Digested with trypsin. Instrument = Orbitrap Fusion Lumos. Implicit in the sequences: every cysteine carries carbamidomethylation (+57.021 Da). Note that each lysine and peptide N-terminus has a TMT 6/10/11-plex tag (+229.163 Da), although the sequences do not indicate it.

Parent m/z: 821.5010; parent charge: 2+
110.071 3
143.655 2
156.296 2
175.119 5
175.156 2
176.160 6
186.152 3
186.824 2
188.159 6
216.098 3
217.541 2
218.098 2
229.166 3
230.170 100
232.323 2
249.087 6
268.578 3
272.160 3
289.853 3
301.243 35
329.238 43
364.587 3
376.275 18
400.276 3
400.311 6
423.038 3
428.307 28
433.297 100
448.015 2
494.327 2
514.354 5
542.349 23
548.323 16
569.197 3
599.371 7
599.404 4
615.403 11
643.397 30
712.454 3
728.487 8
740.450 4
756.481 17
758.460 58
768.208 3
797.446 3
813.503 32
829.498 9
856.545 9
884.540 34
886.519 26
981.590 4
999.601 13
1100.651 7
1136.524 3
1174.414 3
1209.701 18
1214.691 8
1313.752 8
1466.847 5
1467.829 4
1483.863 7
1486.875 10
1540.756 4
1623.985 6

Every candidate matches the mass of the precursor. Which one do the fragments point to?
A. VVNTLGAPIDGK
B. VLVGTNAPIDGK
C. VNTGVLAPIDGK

A, peptide VVNTLGAPIDGK. b and y ions matched to peaks: 19 for A, 11 for B and 11 for C.

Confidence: confident, 99%
Interpreted peaks: 216.098 = NT internal; 230.170 = cleaved tag; 272.160 = TLG internal; 301.243 = a1; 329.238 = b1; 376.275 = y1; 400.311 = a2; 428.307 = b2; 433.297 = y2; 514.354 = a3; 542.349 = b3; 548.323 = y3; 615.403 = a4; 643.397 = b4; 728.487 = a5; 740.450 = y5-H2O; 756.481 = b5; 758.460 = y5; 813.503 = b6; 829.498 = y6; 856.545 = a7; 884.540 = b7; 886.519 = y7; 981.590 = b8; 999.601 = y8; 1100.651 = y9; 1209.701 = b10; 1214.691 = y10; 1313.752 = y11